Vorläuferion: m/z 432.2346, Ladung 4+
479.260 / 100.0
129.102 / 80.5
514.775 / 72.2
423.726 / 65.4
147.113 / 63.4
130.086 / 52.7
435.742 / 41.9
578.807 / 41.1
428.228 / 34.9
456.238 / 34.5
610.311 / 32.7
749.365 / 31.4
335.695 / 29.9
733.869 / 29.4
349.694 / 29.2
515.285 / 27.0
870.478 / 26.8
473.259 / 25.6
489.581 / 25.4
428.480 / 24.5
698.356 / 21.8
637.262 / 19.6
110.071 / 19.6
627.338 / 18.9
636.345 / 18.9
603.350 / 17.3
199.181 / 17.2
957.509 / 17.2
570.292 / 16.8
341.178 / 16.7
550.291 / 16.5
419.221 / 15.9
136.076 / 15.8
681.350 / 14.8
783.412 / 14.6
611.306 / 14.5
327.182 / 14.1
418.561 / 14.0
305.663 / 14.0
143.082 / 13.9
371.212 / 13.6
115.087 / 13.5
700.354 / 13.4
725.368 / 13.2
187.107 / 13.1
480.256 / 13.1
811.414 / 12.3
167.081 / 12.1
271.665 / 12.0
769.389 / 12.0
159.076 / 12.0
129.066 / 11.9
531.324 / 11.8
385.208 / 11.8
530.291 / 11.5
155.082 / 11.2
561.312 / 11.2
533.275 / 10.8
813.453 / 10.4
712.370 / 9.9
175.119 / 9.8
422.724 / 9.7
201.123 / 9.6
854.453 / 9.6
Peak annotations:
- 115.087: int. AA-CO
- 129.066: int. GA
- 129.102: y1-H2O
- 130.086: y1-NH3
- 143.082: int. AA
- 147.113: y1
- 155.082: int. GP
- 159.076: int. AS
- 305.663: b6-NH3 2+
- 341.178: b7-NH3 2+
- 349.694: b7 2+
- 385.208: b8 2+
- 418.561: y13 3+
- 419.221: b13 3+
- 435.742: y8 2+
- 456.238: b4-NH3
- 473.259: b4
- 479.260: y9 2+
- 489.581: b15 3+
- 514.775: y10 2+
- 533.275: y16 3+
- 550.291: y11 2+
- 570.292: y12-NH3 2+
- 578.807: y12 2+
- 610.311: b6-NH3
- 627.338: b6
- 681.350: b7-NH3
- 712.370: y15-H2O 2+
- 725.368: b15-NH3 2+
- 733.869: b15 2+
- 813.453: y7
- 870.478: y8
- 957.509: y9
Peptide: KRMGPGAASGGERPNLK - 0.99
Mods: none
Molecular formula: C71H124N26O22S
Precursor mass error: -0.7 ppm
Explained intensity: 62%
Backbone bonds with an ion: 11 of 16
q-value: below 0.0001
Precursor neutral mass: 1724.909 Da
Stretches of unproven order: R2-G4, G11-R13, P14-N15

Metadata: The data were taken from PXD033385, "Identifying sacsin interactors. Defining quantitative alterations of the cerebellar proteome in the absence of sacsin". Species listed for the study: Homo sapiens and Mus musculus. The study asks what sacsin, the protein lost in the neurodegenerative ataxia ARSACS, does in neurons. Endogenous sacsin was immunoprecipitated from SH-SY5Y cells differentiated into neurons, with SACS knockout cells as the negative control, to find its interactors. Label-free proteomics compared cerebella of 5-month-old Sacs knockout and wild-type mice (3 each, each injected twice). Proteins were proteolysed with trypsin. Fragmented by HCD.